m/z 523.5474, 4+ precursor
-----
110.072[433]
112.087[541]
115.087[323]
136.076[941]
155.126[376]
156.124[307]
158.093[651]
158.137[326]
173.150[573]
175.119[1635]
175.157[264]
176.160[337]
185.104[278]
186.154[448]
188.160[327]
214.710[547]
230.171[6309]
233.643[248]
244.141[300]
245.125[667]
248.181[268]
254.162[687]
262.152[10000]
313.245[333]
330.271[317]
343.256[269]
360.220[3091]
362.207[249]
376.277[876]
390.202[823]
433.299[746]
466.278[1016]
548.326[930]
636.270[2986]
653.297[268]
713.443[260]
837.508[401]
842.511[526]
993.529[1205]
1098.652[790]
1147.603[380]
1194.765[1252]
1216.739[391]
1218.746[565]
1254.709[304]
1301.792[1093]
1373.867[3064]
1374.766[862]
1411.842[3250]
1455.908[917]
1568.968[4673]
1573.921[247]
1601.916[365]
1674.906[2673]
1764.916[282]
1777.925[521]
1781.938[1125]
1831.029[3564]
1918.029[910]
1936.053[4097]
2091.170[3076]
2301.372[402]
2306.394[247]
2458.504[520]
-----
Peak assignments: 175.119 -> y1 +R, 262.152 -> y2 +S, 1098.652 -> y8, 1455.908 -> y9 +K(+229.16), 390.202 -> b1 +(+229.16)-C(+57.02), 636.270 -> b3 +MD, 993.529 -> b4 +K(+229.16), 1147.603 -> b6 +PG, 1601.916 -> b8 +PK(+229.16), 158.093 -> y1-NH3, 244.141 -> y2-H2O, 245.125 -> y2-NH3, 362.207 -> a1, 1573.921 -> a8, 2091.170 -> p, 837.508 -> int. PGPK(+229.16)LD, 112.087 -> immonium R-NH3, 230.171 -> tag ion
Assignment: (+229.16)-C(+57.02)MDK(+229.16)PGPK(+229.16)LDSR
ID confidence: 0.99
PTMs: a TMT 6/10/11-plex tag on the N-terminus, carbamidomethylation on C1, a TMT 6/10/11-plex tag on K4 and a TMT 6/10/11-plex tag on K8 | Calculated mass: 2090.1585 Da | Error: +1.0 ppm | Bond coverage: 7 of 11 | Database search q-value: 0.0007 | Measured neutral mass: 2090.160 Da

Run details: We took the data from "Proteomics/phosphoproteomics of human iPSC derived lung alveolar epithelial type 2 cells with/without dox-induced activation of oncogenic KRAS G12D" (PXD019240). This one is from Homo sapiens. The sample: strain: iPSC line with NKX2-1 GFP and SFTPC tdTomato reporters; material: iPSC-derived alveolar epithelial type 2 cells; genotype: doxycycline-inducible KRAS G12D in AAVS1; extract: whole proteome; tmt mix: doxycycline vs vehicle. Protease used: trypsin. Run on Q Exactive HF-X. Fragments with a clear isotope pattern were recalculated as singly charged ions.